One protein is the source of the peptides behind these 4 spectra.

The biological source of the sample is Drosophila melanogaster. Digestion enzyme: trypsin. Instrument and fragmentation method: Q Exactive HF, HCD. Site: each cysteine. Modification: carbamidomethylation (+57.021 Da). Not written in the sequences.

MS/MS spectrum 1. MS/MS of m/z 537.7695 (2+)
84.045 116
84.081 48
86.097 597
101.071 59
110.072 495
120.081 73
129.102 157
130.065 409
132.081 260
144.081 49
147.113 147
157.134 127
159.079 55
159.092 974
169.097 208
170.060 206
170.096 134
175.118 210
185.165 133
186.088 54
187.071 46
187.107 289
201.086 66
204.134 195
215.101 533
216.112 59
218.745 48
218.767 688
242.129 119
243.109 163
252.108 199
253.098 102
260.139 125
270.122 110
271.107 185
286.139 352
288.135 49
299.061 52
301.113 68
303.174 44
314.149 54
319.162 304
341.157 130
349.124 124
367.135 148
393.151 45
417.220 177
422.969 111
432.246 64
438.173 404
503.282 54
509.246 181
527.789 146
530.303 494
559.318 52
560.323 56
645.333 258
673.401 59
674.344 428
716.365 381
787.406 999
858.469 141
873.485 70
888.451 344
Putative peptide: WTAADLNQR (high)
Ion assignments: y7 787.41; imm W 159.09; imm L/I 86.10; y4 530.30; y6 716.37; y8 888.45; y5 645.33; y1 175.12; y3 417.22; b3-H2O 341.16; a2 260.14; imm Q-NH3 84.05; b2-H2O 270.12; imm Q 101.07; b2 288.14; y2 303.17

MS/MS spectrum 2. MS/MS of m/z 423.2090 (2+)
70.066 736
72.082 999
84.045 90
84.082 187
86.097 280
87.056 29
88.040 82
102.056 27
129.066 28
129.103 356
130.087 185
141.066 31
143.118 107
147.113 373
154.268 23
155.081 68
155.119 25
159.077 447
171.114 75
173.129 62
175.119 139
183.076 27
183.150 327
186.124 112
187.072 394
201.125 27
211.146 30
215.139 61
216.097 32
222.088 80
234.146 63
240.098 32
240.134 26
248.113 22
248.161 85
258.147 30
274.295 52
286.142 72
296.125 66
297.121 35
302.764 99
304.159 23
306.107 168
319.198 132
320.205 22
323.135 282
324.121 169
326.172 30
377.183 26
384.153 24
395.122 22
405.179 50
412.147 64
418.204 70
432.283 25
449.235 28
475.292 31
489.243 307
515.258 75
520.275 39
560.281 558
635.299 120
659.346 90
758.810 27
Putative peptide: DAVAANER (high)
Ion assignments: imm V 72.08; y5 560.28; a2 159.08; b2 187.07; y4 489.24; y1 175.12; imm E-H2O 84.05; y6 659.35; a1 88.04; b3 286.14; y3 418.20; a3 258.15; imm N 87.06; imm E 102.06; y2 304.16

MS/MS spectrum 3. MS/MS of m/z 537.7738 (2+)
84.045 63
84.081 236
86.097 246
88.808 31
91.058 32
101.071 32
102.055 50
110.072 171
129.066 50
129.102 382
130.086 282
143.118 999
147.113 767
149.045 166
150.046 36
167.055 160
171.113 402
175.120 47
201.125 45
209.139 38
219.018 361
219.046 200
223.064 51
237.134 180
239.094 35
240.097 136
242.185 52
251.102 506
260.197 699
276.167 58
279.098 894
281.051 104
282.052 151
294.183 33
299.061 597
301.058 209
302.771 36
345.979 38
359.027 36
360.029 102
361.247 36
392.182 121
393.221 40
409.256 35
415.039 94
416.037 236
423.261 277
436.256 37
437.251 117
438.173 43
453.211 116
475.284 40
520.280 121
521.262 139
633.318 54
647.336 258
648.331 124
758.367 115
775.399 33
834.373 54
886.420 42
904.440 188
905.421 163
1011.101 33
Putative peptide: AVEQGDNTLK (high)
Ion assignments: a2 143.12; y1 147.11; y2 260.20; b2 171.11; y1-H2O 129.10; y1-NH3 130.09; y6 647.34; imm L/I 86.10; imm K-NH3 84.08; y8 904.44; y7-NH3 758.37; imm E-H2O 84.05; y2-H2O 242.19; imm E 102.06; y8-H2O 886.42; y4 475.28; y3 361.25; y7 775.40; imm Q 101.07

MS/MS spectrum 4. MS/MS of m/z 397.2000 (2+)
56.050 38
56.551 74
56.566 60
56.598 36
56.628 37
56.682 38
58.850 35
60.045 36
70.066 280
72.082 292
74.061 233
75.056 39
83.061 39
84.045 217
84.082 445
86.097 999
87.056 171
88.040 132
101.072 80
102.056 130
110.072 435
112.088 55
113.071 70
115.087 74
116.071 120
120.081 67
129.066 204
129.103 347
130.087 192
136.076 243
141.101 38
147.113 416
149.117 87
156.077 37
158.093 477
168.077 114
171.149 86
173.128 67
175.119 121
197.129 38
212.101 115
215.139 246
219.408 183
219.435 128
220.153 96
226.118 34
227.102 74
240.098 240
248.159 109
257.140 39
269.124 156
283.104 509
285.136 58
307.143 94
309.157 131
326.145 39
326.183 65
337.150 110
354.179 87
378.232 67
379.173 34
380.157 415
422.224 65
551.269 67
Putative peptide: LEESSTK (fairly high)
Ion assignments: imm L/I 86.10; imm K-NH3 84.08; y1 147.11; y1-H2O 129.10; a2 215.14; imm T 74.06; imm E-H2O 84.05; y1-NH3 130.09; imm E 102.06; y2 248.16; y5 551.27; y4 422.22; imm S 60.05

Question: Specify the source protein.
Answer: Laminin subunit gamma-1 (LanB2, P15215).